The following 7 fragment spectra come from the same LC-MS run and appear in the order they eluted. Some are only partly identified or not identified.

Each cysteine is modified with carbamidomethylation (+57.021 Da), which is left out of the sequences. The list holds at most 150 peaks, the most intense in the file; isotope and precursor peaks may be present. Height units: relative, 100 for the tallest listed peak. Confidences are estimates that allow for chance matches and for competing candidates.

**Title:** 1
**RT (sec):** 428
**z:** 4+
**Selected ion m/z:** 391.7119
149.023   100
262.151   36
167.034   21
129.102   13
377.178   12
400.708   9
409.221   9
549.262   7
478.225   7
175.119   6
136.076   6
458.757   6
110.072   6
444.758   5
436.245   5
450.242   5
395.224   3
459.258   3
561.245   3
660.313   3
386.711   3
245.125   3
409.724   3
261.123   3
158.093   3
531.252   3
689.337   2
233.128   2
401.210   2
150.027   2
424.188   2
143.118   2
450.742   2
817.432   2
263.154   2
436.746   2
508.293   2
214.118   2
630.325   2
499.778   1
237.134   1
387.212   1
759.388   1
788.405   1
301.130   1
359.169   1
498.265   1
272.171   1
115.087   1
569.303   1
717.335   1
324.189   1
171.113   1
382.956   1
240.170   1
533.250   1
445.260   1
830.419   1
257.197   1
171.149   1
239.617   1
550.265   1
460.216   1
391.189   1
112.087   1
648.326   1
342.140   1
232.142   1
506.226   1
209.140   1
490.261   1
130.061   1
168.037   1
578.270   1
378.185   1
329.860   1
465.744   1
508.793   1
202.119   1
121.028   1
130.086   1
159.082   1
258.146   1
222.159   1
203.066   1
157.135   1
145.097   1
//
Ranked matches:
* KKPYYHVVATDSR | 0.99
Elemental formula: C71H110N20O20
Calculated mass: 1562.8205 Da
Intensity explained: 51%
Taxon: Myxococcus xanthus
Order not shown by the fragments: P3-H6
Ions assigned: 110.072: imm H, 112.087: imm R-NH3, 129.102: b2++, 136.076: imm Y, 143.118: int. VA-CO, 158.093: y1-NH3, 171.113: int. VA, 175.119: y1, 203.066: int. DS, 209.140: int. HV-CO, 233.128: int. PY-CO, 237.134: int. HV, 239.617: y4++, 240.170: b2-NH3, 245.125: y2-NH3, 257.197: b2, 261.123: int. PY, 262.151: y2, 263.154: y2 isotope, 301.130: int. YH, 359.169: y3-H2O, 377.178: y3, 378.185: y3 isotope, 400.708: b6-NH3++, 401.210: b6-NH3++ isotope, 409.221: b6++, 409.724: b6++ isotope, 424.188: int. PYY, 450.242: b7-NH3++, 450.742: b7-NH3++ isotope, 458.757: b7++, 459.258: b7++ isotope, 460.216: y4-H2O, 478.225: y4, 499.778: b8-NH3++, 508.293: b8++, 508.793: b8++ isotope, 531.252: y5-H2O, 549.262: y5, 550.265: y5 isotope, 561.245: int. PYYH, 630.325: y6-H2O, 648.326: y6, 660.313: int. PYYHV, 759.388: int. PYYHVV, 817.432: b6

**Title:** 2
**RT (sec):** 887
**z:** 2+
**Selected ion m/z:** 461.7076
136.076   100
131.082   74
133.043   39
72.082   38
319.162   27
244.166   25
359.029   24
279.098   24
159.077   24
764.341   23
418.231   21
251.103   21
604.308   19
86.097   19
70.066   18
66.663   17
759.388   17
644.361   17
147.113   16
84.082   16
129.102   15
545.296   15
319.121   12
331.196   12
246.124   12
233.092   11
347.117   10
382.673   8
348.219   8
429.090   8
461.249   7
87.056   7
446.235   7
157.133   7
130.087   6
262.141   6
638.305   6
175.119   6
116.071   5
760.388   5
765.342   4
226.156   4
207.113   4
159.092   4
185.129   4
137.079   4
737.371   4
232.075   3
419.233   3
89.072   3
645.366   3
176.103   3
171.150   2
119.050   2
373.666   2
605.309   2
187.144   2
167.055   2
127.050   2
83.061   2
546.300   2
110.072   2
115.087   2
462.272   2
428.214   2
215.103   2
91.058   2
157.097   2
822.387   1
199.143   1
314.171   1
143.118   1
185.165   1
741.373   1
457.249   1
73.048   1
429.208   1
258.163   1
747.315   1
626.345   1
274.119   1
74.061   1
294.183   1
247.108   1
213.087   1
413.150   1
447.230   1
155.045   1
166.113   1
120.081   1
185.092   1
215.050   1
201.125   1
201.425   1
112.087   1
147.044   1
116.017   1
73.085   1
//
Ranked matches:
* SACWVGDK | 0.99
Elemental formula: C39H59N11O13S
Calculated mass: 921.4015 Da
Intensity explained: 41%
Taxon: Myxococcus xanthus
Order not shown by the fragments: S1-A2
Ions assigned: 72.082: imm V, 73.085: imm V isotope, 84.082: imm K-NH3, 129.102: y1-H2O, 130.087: y1-NH3, 131.082: a2, 133.043: imm C(cam), 147.113: y1, 159.077: b2, 159.092: imm W, 262.141: y2, 319.162: y3, 373.666: y6-H2O++, 382.673: y6++, 418.231: y4, 419.233: y4 isotope, 604.308: y5, 605.309: y5 isotope, 747.315: y6-NH3, 764.341: y6, 765.342: y6 isotope
Further peaks fit a co-eluting peptide: YDVVDSPK [z=2] - 244.166: y2, 279.098: b2, 331.196: y3, 545.296: y5, 644.361: y6, 759.388: y7

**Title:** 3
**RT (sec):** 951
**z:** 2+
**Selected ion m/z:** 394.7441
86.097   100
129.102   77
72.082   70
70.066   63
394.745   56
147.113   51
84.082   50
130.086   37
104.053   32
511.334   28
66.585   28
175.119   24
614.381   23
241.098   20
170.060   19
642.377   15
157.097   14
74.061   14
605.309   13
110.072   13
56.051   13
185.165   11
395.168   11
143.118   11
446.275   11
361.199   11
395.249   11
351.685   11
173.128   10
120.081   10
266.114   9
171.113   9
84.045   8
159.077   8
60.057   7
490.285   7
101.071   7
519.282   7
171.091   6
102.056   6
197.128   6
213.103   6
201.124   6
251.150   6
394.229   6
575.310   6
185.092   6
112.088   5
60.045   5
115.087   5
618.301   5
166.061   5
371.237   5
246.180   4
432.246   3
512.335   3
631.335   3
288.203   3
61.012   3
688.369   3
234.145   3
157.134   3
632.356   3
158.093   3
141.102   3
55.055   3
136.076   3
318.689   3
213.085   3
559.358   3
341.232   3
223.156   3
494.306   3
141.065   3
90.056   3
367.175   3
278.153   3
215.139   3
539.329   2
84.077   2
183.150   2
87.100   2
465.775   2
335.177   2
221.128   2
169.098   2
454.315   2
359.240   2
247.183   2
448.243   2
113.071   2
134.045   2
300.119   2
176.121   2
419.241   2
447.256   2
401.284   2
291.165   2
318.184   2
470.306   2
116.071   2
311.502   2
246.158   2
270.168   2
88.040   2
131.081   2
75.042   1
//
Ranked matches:
* RIALGMK | 0.75
Ions assigned: 84.082: imm K-NH3, 86.097: imm L/I, 87.100: imm L/I isotope, 104.053: imm M, 112.088: imm R-NH3, 129.102: y1-H2O, 130.086: y1-NH3, 147.113: y1, 278.153: y2, 335.177: y3, 341.232: b3, 394.745: parent++, 395.249: parent++ isotope, 454.315: b4, 494.306: b5-NH3, 511.334: b5, 512.335: b5 isotope, 614.381: a6, 642.377: b6

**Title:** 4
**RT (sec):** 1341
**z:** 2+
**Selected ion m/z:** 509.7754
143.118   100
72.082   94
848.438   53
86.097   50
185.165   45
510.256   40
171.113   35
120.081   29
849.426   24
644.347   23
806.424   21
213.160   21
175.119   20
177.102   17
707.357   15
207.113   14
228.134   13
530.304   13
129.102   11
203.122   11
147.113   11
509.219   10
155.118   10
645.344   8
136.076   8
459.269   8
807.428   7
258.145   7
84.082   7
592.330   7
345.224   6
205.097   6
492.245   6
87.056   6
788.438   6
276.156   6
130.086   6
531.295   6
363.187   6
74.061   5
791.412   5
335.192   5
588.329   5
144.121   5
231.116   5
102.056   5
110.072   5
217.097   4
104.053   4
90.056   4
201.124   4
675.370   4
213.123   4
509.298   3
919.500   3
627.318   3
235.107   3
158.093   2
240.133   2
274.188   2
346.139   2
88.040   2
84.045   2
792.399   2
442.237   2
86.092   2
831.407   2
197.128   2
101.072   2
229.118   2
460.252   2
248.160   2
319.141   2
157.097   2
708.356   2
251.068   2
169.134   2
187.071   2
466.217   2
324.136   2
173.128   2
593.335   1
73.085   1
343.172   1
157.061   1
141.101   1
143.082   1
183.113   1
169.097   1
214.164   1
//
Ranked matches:
* AVGFNANAVR | 0.99
Elemental formula: C44H71N15O13
Calculated mass: 1017.5356 Da
Intensity explained: 50%
Taxon: Myxococcus xanthus
Order not shown by the fragments: A1-V2
Ions assigned: 72.082: imm V, 73.085: imm V isotope, 87.056: imm N, 120.081: imm F, 129.102: int. VG-CO, 143.118: a2, 144.121: a2 isotope, 157.097: int. VG, 158.093: y1-NH3, 171.113: b2, 175.119: y1, 177.102: int. GF-CO, 205.097: int. GF, 228.134: b3, 274.188: y2, 319.141: int. GFN, 345.224: y3, 442.237: y4-NH3, 459.269: y4, 530.304: y5, 627.318: y6-NH3, 644.347: y6, 791.412: y7, 831.407: y8-NH3, 848.438: y8

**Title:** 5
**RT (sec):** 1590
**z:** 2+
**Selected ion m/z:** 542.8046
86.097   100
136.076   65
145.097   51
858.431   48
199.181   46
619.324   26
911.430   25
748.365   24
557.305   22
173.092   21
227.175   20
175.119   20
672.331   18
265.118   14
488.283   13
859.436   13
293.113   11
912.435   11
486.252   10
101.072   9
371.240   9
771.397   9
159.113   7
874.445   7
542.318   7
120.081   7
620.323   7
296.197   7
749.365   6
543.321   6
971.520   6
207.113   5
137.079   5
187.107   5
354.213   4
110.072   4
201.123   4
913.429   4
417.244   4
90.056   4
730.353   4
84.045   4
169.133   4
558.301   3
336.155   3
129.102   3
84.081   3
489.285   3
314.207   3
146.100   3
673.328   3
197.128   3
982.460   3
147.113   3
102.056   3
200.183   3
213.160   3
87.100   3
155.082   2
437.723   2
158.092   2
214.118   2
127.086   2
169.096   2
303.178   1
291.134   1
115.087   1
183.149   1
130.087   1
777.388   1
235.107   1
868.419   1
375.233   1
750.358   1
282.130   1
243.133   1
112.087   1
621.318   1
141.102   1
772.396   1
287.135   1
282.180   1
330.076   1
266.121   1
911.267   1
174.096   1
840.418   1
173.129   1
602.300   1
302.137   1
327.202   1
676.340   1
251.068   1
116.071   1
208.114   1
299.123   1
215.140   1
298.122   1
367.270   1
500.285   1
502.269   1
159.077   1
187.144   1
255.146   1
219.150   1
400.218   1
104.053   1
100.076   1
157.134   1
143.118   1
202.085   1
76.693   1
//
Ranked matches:
* ILSVDGEPVR | 0.99
Elemental formula: C47H81N13O16
Calculated mass: 1083.5924 Da
Intensity explained: 46%
Taxon: Myxococcus xanthus
Order not shown by the fragments: P8-V9
Ions assigned: 84.045: imm E-H2O, 86.097: imm L/I, 87.100: imm L/I isotope, 102.056: imm E, 112.087: imm R-NH3, 158.092: y1-NH3, 159.113: int. SV-CO, 169.096: int. SV-H2O, 169.133: int. PV-CO, 173.129: int. LS-CO, 175.119: y1, 187.107: int. SV, 197.128: int. PV, 199.181: a2, 200.183: a2 isotope, 201.123: int. LS, 227.175: b2, 296.197: b3-H2O, 302.137: int. SVD, 314.207: b3, 354.213: y3-NH3, 371.240: y3, 500.285: y4, 557.305: y5, 672.331: y6, 673.328: y6 isotope, 771.397: y7, 772.396: y7 isotope, 840.418: y8-H2O, 858.431: y8, 859.436: y8 isotope, 971.520: y9
Further peaks fit a co-eluting peptide: TAYEMALER [z=2] - 173.092: b2, 336.155: b3, 417.244: y3, 488.283: y4, 619.324: y5, 748.365: y6, 911.430: y7, 982.460: y8

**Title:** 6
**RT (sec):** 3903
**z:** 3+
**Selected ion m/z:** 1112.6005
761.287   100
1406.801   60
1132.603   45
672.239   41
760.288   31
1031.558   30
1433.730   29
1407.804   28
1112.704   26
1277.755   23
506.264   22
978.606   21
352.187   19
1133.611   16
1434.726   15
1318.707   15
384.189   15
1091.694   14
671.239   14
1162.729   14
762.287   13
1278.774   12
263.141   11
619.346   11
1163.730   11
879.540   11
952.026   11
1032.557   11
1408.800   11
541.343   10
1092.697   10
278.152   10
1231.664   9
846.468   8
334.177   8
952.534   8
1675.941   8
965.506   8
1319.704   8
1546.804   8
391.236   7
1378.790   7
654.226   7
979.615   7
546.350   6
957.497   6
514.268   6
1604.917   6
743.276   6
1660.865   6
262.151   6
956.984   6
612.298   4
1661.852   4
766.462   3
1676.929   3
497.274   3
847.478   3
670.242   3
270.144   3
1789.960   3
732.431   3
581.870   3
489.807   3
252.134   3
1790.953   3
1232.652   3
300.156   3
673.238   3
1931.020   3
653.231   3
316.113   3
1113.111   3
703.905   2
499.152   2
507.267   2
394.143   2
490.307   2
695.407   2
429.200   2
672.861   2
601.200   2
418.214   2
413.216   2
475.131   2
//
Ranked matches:
* ALVTRPQLVLADEPTANLDSVTGQNIIDLMK | 0.99
Elemental formula: C145H247N39O48S
Calculated mass: 3334.7806 Da
Intensity explained: 63%
Taxon: Myxococcus xanthus
Order not shown by the fragments: A1-R5, P6-Q7, P14-T15, G23-Q24, M30-K31
Ions assigned: 252.134: int. PTA-H2O, 270.144: int. PTA, 278.152: y2, 300.156: int. LAD, 316.113: int. ADE, 384.189: int. PTAN, 391.236: y3, 413.216: int. GQNI, 429.200: int. LADE, 489.807: b9++, 490.307: b9++ isotope, 497.274: int. PTANL, 506.264: y4, 507.267: y4 isotope, 541.343: b5, 546.350: b10++, 581.870: b11++, 612.298: int. PTANLD, 619.346: y5, 703.905: b13++, 732.431: y6, 766.462: b7, 846.468: y7, 847.478: y7 isotope, 879.540: b8, 952.026: b18++, 952.534: b18++ isotope, 956.984: y18-NH3++, 965.506: y18++, 978.606: b9, 979.615: b9 isotope, 1031.558: y9, 1032.557: y9 isotope, 1091.694: b10, 1092.697: b10 isotope, 1132.603: y10, 1133.611: y10 isotope, 1162.729: b11, 1163.730: b11 isotope, 1231.664: y11, 1277.755: b12, 1318.707: y12, 1319.704: y12 isotope, 1406.801: b13, 1407.804: b13 isotope, 1408.800: b13 2nd isotope, 1433.730: y13, 1434.726: y13 isotope, 1546.804: y14, 1604.917: b15, 1660.865: y15, 1675.941: b16, 1789.960: b17, 1790.953: b17 isotope

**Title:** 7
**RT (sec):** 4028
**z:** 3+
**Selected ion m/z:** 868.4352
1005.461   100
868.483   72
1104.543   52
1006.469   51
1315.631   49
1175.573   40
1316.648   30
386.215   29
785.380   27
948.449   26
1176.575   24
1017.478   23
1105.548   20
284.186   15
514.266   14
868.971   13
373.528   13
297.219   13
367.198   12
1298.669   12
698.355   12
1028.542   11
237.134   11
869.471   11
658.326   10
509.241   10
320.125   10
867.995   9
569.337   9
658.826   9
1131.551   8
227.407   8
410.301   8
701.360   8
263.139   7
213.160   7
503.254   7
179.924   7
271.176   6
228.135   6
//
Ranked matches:
* VHLGYQFGDIAGGLAVGYAEAFGYK | 0.90
Elemental formula: C123H175N29O34
Calculated mass: 2602.2856 Da
Intensity explained: 62%
Taxon: Myxococcus xanthus
Order not shown by the fragments: V1-H2, L3-Q6, F7-D9, I10-G13, A19-A21, G23-K25
Ions assigned: 228.135: int. GGL, 237.134: b2, 320.125: int. FGD, 367.198: y3, 509.241: b9++, 514.266: y4, 658.326: b13++, 658.826: b13++ isotope, 698.355: b6, 785.380: y7, 948.449: y8, 1005.461: y9, 1006.469: y9 isotope, 1017.478: b9, 1104.543: y10, 1105.548: y10 isotope, 1175.573: y11, 1176.575: y11 isotope, 1315.631: b13

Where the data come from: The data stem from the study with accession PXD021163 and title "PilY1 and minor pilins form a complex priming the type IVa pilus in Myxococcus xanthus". Material from Myxococcus xanthus DK 1622 was analysed. Experimental condition: strain: DK1622 derivative. Enzymatic digestion was performed using trypsin. What were the spectra measured on? Q Exactive.